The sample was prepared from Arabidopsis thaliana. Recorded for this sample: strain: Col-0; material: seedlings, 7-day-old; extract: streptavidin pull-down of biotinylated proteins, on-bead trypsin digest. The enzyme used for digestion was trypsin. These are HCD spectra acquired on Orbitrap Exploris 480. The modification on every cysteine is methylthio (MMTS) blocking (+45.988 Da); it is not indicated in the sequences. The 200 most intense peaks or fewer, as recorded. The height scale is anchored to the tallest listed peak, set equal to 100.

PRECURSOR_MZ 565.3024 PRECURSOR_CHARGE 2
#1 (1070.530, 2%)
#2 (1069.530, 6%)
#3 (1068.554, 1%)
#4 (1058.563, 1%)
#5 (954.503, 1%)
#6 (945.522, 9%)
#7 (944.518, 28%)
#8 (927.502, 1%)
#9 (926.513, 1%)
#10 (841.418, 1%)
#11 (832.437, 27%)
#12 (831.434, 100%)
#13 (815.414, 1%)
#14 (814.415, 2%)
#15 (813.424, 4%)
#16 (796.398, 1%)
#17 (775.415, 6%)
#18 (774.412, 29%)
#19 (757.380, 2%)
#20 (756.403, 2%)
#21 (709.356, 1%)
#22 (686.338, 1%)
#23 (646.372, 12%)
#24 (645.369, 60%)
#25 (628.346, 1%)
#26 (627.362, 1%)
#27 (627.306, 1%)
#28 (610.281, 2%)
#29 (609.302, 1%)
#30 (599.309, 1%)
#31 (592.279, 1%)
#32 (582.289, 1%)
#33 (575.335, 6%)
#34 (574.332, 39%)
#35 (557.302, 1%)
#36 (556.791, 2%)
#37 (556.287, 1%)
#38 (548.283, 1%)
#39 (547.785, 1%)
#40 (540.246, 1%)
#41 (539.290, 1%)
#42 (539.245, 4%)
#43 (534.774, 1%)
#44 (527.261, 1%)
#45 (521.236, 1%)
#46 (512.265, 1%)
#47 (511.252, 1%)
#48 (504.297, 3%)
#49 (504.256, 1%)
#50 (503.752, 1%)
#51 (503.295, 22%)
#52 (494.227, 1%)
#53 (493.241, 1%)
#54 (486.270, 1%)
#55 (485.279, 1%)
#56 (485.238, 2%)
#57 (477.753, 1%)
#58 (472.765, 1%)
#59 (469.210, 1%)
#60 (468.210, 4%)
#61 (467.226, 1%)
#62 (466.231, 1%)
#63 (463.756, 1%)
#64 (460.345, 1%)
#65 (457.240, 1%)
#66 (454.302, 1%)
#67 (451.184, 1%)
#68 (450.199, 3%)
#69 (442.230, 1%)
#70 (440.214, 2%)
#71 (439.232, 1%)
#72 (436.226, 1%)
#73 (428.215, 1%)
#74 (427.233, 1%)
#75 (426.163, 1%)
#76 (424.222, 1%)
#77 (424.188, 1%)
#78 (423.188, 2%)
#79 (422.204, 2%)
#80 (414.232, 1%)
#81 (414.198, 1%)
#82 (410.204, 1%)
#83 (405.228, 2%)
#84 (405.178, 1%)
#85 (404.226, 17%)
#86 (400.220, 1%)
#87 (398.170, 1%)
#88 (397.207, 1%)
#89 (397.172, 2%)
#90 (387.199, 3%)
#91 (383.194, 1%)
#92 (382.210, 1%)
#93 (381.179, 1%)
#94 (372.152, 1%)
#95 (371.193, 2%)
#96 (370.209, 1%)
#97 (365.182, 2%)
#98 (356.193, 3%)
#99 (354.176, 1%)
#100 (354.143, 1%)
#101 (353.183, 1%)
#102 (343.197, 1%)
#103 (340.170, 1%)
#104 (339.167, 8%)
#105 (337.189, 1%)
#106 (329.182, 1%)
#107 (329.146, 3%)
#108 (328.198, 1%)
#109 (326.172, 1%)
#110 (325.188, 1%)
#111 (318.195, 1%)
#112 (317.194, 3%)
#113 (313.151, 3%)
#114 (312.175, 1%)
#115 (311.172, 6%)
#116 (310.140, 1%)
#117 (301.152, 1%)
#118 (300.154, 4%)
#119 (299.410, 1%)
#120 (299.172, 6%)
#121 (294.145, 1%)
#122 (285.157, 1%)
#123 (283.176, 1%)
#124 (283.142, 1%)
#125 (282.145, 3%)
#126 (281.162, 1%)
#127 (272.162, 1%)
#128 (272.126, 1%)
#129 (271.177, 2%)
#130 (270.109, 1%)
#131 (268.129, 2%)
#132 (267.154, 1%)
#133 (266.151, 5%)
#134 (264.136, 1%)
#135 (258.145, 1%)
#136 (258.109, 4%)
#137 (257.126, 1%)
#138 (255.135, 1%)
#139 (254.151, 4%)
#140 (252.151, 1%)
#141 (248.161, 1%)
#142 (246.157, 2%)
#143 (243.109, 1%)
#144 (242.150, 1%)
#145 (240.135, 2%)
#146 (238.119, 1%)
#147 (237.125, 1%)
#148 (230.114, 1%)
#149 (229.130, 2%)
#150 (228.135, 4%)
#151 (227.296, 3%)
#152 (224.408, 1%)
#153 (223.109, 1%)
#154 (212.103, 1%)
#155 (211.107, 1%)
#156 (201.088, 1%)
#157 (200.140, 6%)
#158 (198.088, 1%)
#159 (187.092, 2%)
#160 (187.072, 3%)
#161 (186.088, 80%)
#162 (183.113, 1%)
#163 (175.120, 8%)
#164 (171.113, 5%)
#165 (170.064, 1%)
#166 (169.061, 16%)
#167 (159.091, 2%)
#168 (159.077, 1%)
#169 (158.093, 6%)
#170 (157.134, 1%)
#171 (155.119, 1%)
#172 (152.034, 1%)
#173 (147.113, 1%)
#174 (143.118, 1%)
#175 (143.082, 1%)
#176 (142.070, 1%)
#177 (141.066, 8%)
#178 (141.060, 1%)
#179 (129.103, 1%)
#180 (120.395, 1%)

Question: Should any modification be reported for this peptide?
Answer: Yes, list deamidation on Q5.

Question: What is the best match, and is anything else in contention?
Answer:
* ANLGQ[Deamidated]AAVSAAR [99%]

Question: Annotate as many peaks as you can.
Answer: 141.07 -> int(SA-H2O); 142.07 -> int(SA-H2O) isotope; 143.08 -> int(AA); 143.12 -> int(LG-CO); 158.09 -> a2; 159.08 -> int(SA); 169.06 -> b2-NH3; 170.06 -> b2-NH3 isotope; 171.11 -> int(LG); 175.12 -> y1; 186.09 -> b2; 187.07 -> int(GQ[Deamidated]); 187.09 -> b2 isotope; 200.14 -> int(NL-CO); 201.09 -> int(Q[Deamidated]A); 212.10 -> int(SAA-H2O); 228.14 -> int(NL); 229.13 -> y2-NH3; 230.11 -> int(SAA); 240.14 -> int(AVS-H2O); 242.15 -> int(AAV); 246.16 -> y2; 258.11 -> int(GQ[Deamidated]A); 258.15 -> int(AVS); 271.18 -> a3; 272.13 -> int(Q[Deamidated]AA); 281.16 -> b3-H2O; 282.15 -> b3-NH3; 285.16 -> int(NLG); 299.17 -> b3; 300.15 -> int(LGQ[Deamidated]); 317.19 -> y3; 318.20 -> y3 isotope; 328.20 -> a4; 329.15 -> int(GQ[Deamidated]AA); 329.18 -> int(AAVS); 339.17 -> b4-NH3; 340.17 -> b4-NH3 isotope; 356.19 -> b4; 371.19 -> int(LGQ[Deamidated]A); 387.20 -> y4-NH3; 404.23 -> y4; 405.23 -> y4 isotope; 414.20 -> int(NLGQ[Deamidated]); 457.24 -> a5; 463.76 -> y10-H2O++; 467.23 -> b5-H2O; 468.21 -> b5-NH3; 469.21 -> b5-NH3 isotope; 472.77 -> y10++; 485.24 -> b5; 486.27 -> y5-NH3; 503.30 -> y5; 504.30 -> y5 isotope; 539.25 -> b6-NH3; 540.25 -> b6-NH3 isotope; 556.79 -> precursor-NH3++; 557.30 -> y6-NH3; 574.33 -> y6; 575.34 -> y6 isotope; 609.30 -> b7-H2O; 610.28 -> b7-NH3; 627.31 -> b7; 627.36 -> y7-H2O; 628.35 -> y7-NH3; 645.37 -> y7; 646.37 -> y7 isotope; 709.36 -> b8-NH3; 756.40 -> y8-H2O; 757.38 -> y8-NH3; 774.41 -> y8; 775.42 -> y8 isotope; 814.42 -> y9-NH3; 815.41 -> y9-NH3 isotope; 831.43 -> y9; 832.44 -> y9 isotope; 926.51 -> y10-H2O; 944.52 -> y10; 945.52 -> y10 isotope; 1058.56 -> y11

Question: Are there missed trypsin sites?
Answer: No.

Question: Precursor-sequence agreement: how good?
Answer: Theoretical m/z = 565.3016, thus error = +1.3 ppm.